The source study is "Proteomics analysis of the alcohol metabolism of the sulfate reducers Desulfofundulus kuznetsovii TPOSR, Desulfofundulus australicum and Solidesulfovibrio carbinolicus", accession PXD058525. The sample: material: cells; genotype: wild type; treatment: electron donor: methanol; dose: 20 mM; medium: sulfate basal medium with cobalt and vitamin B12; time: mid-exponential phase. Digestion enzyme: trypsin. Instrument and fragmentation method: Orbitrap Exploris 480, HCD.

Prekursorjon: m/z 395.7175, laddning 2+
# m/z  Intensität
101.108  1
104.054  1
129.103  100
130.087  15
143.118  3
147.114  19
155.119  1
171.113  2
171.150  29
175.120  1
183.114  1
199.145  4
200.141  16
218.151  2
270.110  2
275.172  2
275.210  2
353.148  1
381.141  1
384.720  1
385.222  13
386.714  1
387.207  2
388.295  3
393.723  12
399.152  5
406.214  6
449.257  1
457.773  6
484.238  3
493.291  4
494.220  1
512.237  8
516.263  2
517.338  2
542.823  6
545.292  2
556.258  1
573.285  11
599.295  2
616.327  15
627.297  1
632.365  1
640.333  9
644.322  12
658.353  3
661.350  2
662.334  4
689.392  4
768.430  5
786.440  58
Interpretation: RIDMGAK
Estimated probability: 95%
Could also be: none in contention
Calculated monoisotopic mass: 789.4167 Da; Error: +4.7 ppm; Intensity explained: 54%; Cleavages seen: 4 of 6; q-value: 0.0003; Source protein: Aldehyde ferredoxin oxidoreductase (C3Y92_00790, A0A4V0YQC8); Location: 6-12; Observed mass: 789.420 Da; Termini: one end was not made by the enzyme; Order not fixed by the main ion series: R1-D3
Identified fragments:
129.103 y1-H2O
147.114 y1
200.141 y2-H2O
616.327 a6
130.087 y1-NH3
385.222 b3
644.322 b6
573.285 b5
406.214 y4
218.151 y2
387.207 precursor-NH3(2+)
545.292 a5
516.263 b4
275.172 y3
101.108 imm(K)
627.297 b6-NH3
104.054 imm(M)
556.258 b5-NH3
386.714 precursor-H2O(2+)